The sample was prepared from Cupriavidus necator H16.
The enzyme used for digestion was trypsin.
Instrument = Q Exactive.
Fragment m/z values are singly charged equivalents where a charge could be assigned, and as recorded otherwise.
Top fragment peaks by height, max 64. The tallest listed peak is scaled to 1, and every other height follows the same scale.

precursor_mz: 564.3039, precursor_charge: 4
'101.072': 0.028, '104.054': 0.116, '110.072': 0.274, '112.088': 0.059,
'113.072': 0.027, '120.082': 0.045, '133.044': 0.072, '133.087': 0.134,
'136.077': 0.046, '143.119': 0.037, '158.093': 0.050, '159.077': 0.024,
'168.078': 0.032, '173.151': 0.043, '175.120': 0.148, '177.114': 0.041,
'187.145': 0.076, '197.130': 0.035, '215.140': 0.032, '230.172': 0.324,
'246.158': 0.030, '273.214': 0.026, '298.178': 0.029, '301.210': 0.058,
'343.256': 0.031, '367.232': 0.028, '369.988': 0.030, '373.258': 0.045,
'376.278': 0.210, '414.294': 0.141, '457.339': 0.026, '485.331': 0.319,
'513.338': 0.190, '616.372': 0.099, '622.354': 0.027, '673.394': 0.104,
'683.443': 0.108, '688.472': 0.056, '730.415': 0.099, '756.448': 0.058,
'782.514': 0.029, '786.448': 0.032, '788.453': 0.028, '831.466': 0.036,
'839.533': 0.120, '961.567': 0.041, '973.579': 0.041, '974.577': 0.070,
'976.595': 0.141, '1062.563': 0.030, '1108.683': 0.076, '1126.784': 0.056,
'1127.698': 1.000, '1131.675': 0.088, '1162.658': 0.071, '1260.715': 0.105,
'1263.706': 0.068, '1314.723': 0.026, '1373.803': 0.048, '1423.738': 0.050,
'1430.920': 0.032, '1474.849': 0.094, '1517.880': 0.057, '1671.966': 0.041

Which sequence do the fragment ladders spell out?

Precursor: m/z 564.3039; charge: 4+; neutral mass: 2253.186 Da.

y-ion ladder, read starting at the C-terminus, from H2O plus a proton (19.018):
y1 376.278: +357.260 = K(+229.16)
y2 513.338: +137.060 = H
y4 683.443: +170.105 = a mass that would fit A + V, or G + L/I
y5 782.514: +99.071 = V
y6 839.533: +57.019 = G
y7 976.595: +137.062 = H
y 1162.658: +186.063 = a mass that would fit W, or A + D, or E + G
y 1263.706: +101.048 = T
y 1423.738: +160.032 = C(+57.02)
From the final y ion to the full peptide (MH+): 830.46 = residues left unassigned

The b series goes from the N-terminus, and its starting value is a proton (1.007):
b1 301.210: +300.203 = A with the terminal +229.16
b2 414.294: +113.084 = L/I
b3 485.331: +71.037 = A
b4 616.372: +131.041 = M
b5 673.394: +57.022 = G
b6 730.415: +57.021 = G
b7 831.466: +101.051 = T

Result: (tmt)-ALAMGGTC(cam)T[gap 186.063]HGV[gap 170.105]HK(tmt), incomplete where a mass is shown. Any L could be I.

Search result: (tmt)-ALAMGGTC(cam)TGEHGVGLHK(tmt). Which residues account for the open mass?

GE accounts for the 186.063 gap (calc. 186.064).
GL accounts for the 170.105 gap (calc. 170.106).
The peptide's calculated mass is 2253.176 Da.

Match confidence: 99%
Annotated peaks:
104.054 imm(M)
110.072 imm(H)
133.044 imm(C(cam))
230.172 intact tag
273.214 a(1)
301.210 b(1)
376.278 y(1)
414.294 b(2)
457.339 a(3)
485.331 b(3)
513.338 y(2)
616.372 b(4)
673.394 b(5)
683.443 y(4)
730.415 b(6)
782.514 y(5)
831.466 b(7)
839.533 y(6)
976.595 y(7)
1162.658 y(9)
1263.706 y(10)
1423.738 y(11)